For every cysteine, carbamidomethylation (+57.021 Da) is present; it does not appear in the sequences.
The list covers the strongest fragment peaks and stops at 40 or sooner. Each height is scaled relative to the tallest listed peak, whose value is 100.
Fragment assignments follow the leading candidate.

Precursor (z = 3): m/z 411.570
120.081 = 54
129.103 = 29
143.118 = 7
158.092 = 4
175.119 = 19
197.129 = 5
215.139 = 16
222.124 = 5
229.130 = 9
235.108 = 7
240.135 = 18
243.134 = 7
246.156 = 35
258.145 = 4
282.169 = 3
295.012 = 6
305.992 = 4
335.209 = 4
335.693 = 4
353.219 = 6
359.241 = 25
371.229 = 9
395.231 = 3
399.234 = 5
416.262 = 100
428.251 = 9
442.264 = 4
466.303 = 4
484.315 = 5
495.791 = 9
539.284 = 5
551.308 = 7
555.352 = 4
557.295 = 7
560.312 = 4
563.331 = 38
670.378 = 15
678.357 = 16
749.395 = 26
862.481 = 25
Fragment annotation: 175.119 = y1 +R | 246.156 = y2 +A | 359.241 = y3 +L | 416.262 = y4 +G | 563.331 = y5 +F | 282.169 = y5++ | 678.357 = y6 +D | 749.395 = y7 +A | 862.481 = y8 +L | 495.791 = y9++ +K | 243.134 = b2 +Q(deam)I | 371.229 = b3 +K | 484.315 = b4 +L | 555.352 = b5 +A | 670.378 = b6 +D | 335.693 = b6++ | 158.092 = y1-NH3 | 229.130 = y2-NH3 | 399.234 = y4-NH3 | 353.219 = b3-H2O | 466.303 = b4-H2O | 215.139 = a2 | 428.251 = internal KLAD | 120.081 = imm(F)
Top hit: Q(deam)IKLADFGLAR [fair] or Q(deam)LKIADFGLAR [speculative]
Precursor neutral mass: 1231.688 Da

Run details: The sample is from Homo sapiens. Fragmentation | HCD.